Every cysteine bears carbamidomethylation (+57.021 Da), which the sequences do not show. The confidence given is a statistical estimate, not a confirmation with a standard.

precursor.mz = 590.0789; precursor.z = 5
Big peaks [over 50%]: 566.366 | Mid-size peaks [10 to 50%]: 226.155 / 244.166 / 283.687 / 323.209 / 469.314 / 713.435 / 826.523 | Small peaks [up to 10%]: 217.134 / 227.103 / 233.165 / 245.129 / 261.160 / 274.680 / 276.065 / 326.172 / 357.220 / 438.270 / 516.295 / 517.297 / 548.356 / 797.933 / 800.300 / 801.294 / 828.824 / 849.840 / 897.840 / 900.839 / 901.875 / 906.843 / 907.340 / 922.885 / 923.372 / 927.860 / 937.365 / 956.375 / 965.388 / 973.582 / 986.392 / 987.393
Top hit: DCGCKPCICTVPEVSSVFIFPPKPK plus an aluminium ion in place of three protons (+23.958 Da), site not determined
Chance of being right: 40%
Alternative assignments: none
Observed mass: 2945.358 Da
Fragment ions:
int(FP-CO)	217.13
y(2)-H2O	226.16
int(FI-CO)	233.17
y(2)	244.17
int(FP)	245.13
int(FI)	261.16
b(2)	276.07
y(5)^2	283.69
int(PPK)	323.21
y(6)^2	357.22
y(4)	469.31
y(5)	566.37
y(6)	713.44
b(13)^2	801.29
y(7)	826.52
y(8)	973.58
b(17)^2	987.39

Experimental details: Biological source: Mus musculus. The protease here was trypsin. These are HCD spectra acquired on Q Exactive HF.